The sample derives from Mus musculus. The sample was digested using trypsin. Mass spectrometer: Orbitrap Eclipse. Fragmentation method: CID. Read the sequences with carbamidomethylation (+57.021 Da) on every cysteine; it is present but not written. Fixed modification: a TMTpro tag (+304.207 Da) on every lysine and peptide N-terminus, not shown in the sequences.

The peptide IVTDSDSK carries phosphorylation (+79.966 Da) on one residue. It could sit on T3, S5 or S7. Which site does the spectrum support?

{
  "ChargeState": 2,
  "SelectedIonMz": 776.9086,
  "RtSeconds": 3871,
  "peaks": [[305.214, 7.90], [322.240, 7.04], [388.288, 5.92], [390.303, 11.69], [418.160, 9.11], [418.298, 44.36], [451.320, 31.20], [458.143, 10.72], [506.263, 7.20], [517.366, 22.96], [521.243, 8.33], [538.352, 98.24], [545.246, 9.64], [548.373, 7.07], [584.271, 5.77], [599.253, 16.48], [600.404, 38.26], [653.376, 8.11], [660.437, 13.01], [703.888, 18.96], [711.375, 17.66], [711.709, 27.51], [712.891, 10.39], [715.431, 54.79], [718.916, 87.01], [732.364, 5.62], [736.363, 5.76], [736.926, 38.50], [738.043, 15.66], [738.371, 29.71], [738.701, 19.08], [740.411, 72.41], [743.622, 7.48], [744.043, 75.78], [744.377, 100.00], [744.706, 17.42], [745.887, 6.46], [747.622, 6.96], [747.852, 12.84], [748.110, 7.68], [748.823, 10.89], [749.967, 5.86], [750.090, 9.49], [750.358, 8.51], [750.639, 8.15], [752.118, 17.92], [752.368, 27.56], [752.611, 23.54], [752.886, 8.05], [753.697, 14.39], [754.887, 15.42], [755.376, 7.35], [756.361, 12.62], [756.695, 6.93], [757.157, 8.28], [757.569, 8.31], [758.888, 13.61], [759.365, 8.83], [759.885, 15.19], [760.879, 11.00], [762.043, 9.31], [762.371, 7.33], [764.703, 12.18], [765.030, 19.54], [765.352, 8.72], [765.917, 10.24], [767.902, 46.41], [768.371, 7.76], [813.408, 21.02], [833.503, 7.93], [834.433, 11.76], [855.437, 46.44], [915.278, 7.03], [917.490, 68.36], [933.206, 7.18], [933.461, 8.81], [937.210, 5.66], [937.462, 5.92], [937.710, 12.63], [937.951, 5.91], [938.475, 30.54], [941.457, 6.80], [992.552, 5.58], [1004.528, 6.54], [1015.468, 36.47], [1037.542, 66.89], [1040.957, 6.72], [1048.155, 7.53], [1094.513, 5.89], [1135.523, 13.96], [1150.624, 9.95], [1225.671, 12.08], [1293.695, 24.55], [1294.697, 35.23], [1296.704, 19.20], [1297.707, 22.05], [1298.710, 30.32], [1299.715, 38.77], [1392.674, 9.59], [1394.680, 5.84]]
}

Compatible with y4 at 740.411, b4 at 813.408 and y5 at 855.437: T3. Not compatible: S5. T3 accounts for y2 at 538.352, y4 at 740.411 and y5 at 855.437, which S7 cannot do. Site: T3. Peptide: IVT[+79.9663]DSDSK.

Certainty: very high
Assignments: 451.320: y1; 538.352: y2; 653.376: y3; 740.411: y4; 855.437: y5; 1135.523: y7; 418.298: b1; 517.366: b2; 813.408: b4; 1015.468: b6; 938.475: y6-H3PO4; 1037.542: y7-H3PO4; 600.404: b3-H3PO4; 715.431: b4-H3PO4; 917.490: b6-H3PO4; 1004.528: b7-H3PO4; 390.303: a1; 767.902: precursor-H2O^2; 305.214: intact tag